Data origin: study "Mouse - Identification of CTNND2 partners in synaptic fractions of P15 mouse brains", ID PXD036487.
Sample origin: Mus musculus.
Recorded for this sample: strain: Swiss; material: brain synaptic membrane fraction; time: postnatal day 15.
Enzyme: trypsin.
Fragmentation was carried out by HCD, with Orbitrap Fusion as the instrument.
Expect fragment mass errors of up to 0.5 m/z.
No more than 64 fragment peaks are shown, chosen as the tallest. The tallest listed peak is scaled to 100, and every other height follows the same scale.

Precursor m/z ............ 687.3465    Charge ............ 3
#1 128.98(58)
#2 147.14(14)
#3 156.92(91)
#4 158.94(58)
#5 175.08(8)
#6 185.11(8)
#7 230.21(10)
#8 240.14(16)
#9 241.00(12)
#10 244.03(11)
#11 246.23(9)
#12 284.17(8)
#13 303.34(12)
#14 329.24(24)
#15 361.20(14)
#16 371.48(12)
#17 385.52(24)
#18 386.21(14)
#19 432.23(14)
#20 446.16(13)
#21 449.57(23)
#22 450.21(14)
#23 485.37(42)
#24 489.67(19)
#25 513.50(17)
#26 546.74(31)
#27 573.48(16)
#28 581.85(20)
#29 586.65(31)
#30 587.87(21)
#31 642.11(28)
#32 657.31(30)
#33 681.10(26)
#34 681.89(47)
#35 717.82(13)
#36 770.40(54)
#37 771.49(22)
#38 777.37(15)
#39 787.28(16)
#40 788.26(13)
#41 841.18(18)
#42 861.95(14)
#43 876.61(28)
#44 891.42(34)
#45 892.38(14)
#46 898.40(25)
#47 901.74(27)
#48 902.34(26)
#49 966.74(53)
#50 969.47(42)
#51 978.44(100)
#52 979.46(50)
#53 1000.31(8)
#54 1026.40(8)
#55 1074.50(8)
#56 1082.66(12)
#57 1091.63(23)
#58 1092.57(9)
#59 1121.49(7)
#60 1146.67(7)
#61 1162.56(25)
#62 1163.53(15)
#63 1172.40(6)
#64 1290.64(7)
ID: KEVNEGIQALSNSEEERK (99%)
Elemental formula: C84H142N26O34; Calculated monoisotopic mass: 2059.0182 Da; Bonds covered: 12 of 17; Protein: Formin-binding protein 4 (Fnbp4, Q6ZQ03); Species: Mus musculus; Observed mass: 2059.018 Da
Peaks accounted for: 147.14 (y_1) | 230.21 (a_2) | 240.14 (b_2-H2O) | 303.34 (y_2) | 329.24 (a_3 or b_6++) | 432.23 (y_3) | 446.16 (y_7++) | 450.21 (b_8++) | 485.37 (b_9++) | 546.74 (y_9++) | 581.85 (y_10++) | 657.31 (b_6) | 770.40 (b_7) | 771.49 (b_7 isotope) | 777.37 (y_6) | 891.42 (y_7) | 892.38 (y_7 isotope) | 898.40 (b_8) | 902.34 (y_16++) | 966.74 (y_17++) | 969.47 (b_9) | 978.44 (y_8) | 979.46 (y_8 isotope) | 1074.50 (y_9-NH3) | 1082.66 (b_10) | 1091.63 (y_9) | 1092.57 (y_9 isotope) | 1162.56 (y_10) | 1163.53 (y_10 isotope) | 1290.64 (y_11)